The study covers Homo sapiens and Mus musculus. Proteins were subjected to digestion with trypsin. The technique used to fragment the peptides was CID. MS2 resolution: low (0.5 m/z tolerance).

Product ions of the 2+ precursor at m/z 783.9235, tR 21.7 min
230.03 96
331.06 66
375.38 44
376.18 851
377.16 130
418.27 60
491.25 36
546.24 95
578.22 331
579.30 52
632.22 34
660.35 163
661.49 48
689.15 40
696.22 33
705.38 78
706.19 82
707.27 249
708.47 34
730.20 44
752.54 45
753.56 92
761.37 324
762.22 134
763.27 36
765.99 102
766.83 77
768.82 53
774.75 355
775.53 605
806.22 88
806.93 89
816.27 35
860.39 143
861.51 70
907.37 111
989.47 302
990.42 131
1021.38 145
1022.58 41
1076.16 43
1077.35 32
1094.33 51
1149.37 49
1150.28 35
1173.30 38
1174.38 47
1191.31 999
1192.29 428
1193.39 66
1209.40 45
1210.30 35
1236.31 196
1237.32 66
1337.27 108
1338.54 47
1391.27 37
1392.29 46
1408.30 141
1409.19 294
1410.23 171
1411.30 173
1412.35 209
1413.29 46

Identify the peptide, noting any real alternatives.
[TMT6plex]-TSQNTVESDK[TMT6plex] (prob. 99%)

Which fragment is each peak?
331.06 -> b(1) | 376.18 -> y(1) | 377.16 -> y(1) isotope | 418.27 -> b(2) | 491.25 -> y(2) | 546.24 -> b(3) | 578.22 -> y(3) | 579.30 -> y(3) isotope | 632.22 -> a(4) | 660.35 -> b(4) | 661.49 -> b(4) isotope | 689.15 -> y(4)-H2O | 707.27 -> y(4) | 761.37 -> b(5) | 762.22 -> b(5) isotope | 774.75 -> parent-H2O²⁺ | 806.22 -> y(5) | 860.39 -> b(6) | 861.51 -> b(6) isotope | 907.37 -> y(6) | 989.47 -> b(7) | 990.42 -> b(7) isotope | 1021.38 -> y(7) | 1149.37 -> y(8) | 1150.28 -> y(8) isotope | 1174.38 -> b(9)-NH3 | 1191.31 -> b(9) | 1192.29 -> b(9) isotope | 1236.31 -> y(9) | 1237.32 -> y(9) isotope

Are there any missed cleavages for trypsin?
None present.

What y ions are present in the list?
y1, y2, y3, y4, y5, y6, y7, y8 and y9.